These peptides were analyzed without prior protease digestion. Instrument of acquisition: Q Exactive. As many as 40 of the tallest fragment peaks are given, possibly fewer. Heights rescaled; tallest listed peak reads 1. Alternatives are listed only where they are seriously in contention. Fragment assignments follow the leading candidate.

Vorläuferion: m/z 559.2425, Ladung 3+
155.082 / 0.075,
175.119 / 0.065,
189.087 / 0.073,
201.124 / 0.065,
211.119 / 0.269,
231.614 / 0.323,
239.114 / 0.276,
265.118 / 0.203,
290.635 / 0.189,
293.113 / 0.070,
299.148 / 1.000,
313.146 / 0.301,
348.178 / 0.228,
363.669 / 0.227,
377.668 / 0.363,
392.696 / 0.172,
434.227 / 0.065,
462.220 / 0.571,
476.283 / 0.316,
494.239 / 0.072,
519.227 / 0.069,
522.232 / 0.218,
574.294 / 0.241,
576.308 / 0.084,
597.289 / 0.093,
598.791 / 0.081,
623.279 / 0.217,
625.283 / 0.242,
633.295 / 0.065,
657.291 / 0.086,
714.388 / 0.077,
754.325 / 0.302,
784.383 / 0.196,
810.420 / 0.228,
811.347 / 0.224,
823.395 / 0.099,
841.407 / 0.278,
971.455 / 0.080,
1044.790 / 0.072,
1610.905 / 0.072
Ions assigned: y4 = 462.22; y4 2+ = 231.61; y5 2+ = 313.15; y5 = 625.28; y7 = 811.35
Ranking: {"GEPFEFTGDAYKDAE": "very likely, 90%"}
PTMs: none
Monoisotopic mass: 1674.7049 Da
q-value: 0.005
Protein match: Acyltransferase (FTL_0180, A0AAI8BG15)
Protein positions: 258-272
Taxon: Francisella tularensis
Observed mass: 1674.706 Da